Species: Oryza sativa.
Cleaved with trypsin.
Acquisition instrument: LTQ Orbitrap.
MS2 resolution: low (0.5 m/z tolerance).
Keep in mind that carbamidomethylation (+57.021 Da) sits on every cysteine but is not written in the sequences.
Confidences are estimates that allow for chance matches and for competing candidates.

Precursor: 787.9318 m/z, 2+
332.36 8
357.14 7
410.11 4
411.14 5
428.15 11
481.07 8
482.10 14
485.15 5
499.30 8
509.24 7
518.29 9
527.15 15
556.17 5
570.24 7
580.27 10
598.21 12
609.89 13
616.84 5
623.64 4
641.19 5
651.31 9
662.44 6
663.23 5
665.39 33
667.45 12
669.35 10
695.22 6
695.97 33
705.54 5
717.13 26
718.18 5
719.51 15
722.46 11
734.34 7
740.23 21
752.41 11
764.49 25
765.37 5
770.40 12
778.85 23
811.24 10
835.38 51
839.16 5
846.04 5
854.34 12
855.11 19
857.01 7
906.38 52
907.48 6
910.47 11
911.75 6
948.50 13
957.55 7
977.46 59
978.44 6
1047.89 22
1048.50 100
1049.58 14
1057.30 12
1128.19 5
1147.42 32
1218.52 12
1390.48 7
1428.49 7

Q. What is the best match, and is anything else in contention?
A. ALGDAVAAAAVFADGKK
Estimated confidence: 99%
Also possible: n/a

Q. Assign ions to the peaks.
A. b4 357.14, b5-H2O 410.11, b5 428.15, b6-H2O 509.24, y5 518.29, b6 527.15, a7 570.24, b7-H2O 580.27, b7 598.21, y13++ 609.89, a8 641.19, b8-H2O 651.31, y6 665.39, y14++ 667.45, b8 669.35, y15++ 695.97, b9 740.23, y16++ 752.41, y7 764.49, y7 M+1 765.37, precursor-H2O++ 778.85, b10 811.24, y8 835.38, y9 906.38, y9 M+1 907.48, b11 910.47, y10 977.46, y10 M+1 978.44, y11 1048.50, y11 M+1 1049.58, y12 1147.42, y13 1218.52, y15 1390.48

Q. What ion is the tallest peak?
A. Peak m/z 1048.50 -> y11: the last 11 residues (AAAAVFADGKK), charge 1+.

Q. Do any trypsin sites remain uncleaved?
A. 1 altogether: after K16.

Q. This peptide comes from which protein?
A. CGI-203 homolog (OSJNBa0060A14.13, Q0IXU1), residues 46 to 62.

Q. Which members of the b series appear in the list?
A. b4, b5, b6, b7, b8, b9, b10 and b11.